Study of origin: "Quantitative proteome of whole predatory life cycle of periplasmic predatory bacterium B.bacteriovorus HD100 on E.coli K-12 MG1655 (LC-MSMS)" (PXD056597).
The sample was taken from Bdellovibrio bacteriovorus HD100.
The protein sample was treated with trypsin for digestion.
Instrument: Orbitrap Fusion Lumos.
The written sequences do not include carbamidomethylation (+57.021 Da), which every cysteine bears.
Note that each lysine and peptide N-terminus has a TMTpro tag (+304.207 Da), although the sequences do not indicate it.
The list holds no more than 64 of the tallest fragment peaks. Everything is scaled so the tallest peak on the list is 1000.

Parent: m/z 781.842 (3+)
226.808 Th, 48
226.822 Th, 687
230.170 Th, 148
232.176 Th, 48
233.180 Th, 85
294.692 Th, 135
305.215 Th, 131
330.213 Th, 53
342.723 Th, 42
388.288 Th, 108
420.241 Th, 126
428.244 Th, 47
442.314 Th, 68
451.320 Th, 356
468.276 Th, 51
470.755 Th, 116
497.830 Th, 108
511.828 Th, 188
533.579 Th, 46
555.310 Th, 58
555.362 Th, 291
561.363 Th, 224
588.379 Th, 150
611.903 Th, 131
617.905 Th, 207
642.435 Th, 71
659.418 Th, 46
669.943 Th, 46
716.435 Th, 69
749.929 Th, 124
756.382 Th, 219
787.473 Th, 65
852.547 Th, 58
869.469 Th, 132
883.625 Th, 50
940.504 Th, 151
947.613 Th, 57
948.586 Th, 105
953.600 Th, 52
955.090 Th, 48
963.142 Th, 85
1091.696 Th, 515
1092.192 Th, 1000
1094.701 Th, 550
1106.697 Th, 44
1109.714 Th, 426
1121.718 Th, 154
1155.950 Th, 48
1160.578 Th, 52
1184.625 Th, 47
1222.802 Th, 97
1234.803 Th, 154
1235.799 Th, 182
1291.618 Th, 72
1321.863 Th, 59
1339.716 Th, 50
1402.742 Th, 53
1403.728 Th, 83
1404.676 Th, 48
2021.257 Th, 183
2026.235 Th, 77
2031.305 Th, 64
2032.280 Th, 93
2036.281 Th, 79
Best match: DKGIVLPEKK - confident, 99%
PTMs: only the fixed ones
Chemical formula: C83[13C]28H191N17[15N]8O27
Calculated mass: 2342.5043 Da
Bonds covered: 7 of 9
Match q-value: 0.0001
Protein: NADH-quinone oxidoreductase subunit C/D (nuoC, Q6MIR5)
Measured neutral mass: 2342.504 Da
Assigned peaks: 451.320 y1 +K; 883.625 y2 +K; 442.314 y2 2+; 1109.714 y4 +PE; 555.362 y4 2+; 1222.802 y5 +L; 611.903 y5 2+; 1321.863 y6 +V; 420.241 b1 +D; 852.547 b2 +K; 511.828 b4 2+ +GI; 1121.718 b5 +V; 561.363 b5 2+; 1234.803 b6 +L; 617.905 b6 2+; 497.830 y3-H2O 2+; 305.215 whole tag; 1235.799 b6 M+1